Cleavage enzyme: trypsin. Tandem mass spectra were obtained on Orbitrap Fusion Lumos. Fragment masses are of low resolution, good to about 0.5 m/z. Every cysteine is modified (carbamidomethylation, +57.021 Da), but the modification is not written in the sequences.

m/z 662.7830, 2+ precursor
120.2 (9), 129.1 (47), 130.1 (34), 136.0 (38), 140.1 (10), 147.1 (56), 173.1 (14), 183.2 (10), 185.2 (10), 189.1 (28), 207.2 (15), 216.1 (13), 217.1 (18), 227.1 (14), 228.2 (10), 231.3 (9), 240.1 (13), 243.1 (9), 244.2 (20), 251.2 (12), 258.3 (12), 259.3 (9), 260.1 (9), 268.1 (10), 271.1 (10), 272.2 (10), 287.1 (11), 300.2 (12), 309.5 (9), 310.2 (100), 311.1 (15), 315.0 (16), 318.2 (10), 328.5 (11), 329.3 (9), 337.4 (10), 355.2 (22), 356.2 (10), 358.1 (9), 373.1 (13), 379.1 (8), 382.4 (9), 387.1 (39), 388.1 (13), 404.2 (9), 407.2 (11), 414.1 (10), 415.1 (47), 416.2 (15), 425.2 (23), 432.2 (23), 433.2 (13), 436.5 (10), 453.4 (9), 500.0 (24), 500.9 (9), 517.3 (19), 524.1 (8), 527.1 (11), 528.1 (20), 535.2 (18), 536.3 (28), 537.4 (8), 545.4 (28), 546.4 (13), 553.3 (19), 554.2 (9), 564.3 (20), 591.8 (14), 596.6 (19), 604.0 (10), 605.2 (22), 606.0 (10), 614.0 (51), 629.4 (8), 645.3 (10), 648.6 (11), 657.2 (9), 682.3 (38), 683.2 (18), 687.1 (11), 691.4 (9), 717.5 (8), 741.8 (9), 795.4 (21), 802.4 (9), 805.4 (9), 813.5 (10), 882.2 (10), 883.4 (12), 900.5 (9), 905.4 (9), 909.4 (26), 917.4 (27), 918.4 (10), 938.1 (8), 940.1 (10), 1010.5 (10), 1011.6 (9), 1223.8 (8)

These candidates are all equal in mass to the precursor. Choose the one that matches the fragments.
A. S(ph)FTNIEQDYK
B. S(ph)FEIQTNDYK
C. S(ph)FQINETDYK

S(ph)FTNIEQDYK, candidate A.

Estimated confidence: 99%
Fragment assignments:
- y2, 310.2
- y1, 147.1
- p-H3PO4^2+, 614.0
- y1-H2O, 129.1
- y5, 682.3
- imm Y, 136.0
- y4-NH3, 536.3
- b8-H3PO4, 917.4
- y7, 909.4
- b4-H3PO4, 432.2
- y3, 425.2
- y6, 795.4
- y4, 553.3
- y4-H2O, 535.2
- b2-H3PO4, 217.1
- y5 isotope, 683.2
- b2, 315.0
- b3, 416.2
- b7-NH3, 883.4
- a2, 287.1
- y3-H2O, 407.2
- b8-H3PO4 isotope, 918.4
- y8, 1010.5
- b3-H3PO4, 318.2
- a1, 140.1
- y4 isotope, 554.2
- imm F, 120.2
- b7-H3PO4, 802.4
- y4-NH3 isotope, 537.4